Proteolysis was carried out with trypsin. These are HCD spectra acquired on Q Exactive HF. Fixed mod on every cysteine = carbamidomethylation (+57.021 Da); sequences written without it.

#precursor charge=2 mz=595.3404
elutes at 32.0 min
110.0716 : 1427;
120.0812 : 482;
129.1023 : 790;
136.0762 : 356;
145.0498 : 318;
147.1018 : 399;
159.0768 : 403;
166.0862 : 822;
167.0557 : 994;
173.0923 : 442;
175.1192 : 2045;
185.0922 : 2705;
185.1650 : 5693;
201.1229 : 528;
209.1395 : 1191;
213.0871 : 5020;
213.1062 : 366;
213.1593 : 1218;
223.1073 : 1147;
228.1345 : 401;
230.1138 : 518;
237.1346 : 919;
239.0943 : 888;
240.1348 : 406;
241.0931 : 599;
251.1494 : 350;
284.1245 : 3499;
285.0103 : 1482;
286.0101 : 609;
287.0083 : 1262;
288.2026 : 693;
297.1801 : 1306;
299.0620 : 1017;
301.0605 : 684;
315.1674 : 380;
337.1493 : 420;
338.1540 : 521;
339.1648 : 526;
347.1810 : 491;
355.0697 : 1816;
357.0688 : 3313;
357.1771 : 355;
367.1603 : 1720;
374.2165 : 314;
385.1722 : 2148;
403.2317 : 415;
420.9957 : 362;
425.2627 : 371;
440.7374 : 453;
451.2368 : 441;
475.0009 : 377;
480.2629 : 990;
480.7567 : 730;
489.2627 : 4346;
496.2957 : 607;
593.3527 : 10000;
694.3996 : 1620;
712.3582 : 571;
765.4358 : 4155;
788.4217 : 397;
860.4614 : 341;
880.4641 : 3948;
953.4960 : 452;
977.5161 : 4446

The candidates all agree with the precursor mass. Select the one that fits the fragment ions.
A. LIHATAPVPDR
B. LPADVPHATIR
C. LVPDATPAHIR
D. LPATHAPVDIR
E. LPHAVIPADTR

Answer: C
Ion matches (b and y): 1 for A, 3 for B, 13 for C, 3 for D and 1 for E.

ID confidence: 0.99
Peak annotations:
- 110.07: Imm-H
- 173.09: internal-AT
- 175.12: y(1)
- 185.09: internal-PD-CO
- 185.17: a(2)
- 213.09: internal-PD
- 213.16: b(2)
- 251.15: internal-HI
- 284.12: internal-PDA
- 288.20: y(2)
- 297.18: y(5) 2+
- 374.22: y(7)-H2O 2+
- 385.17: internal-PDAT
- 425.26: y(3)
- 440.74: y(8) 2+
- 489.26: y(9) 2+
- 496.30: y(4)
- 593.35: y(5)
- 694.40: y(6)
- 765.44: y(7)
- 880.46: y(8)
- 977.52: y(9)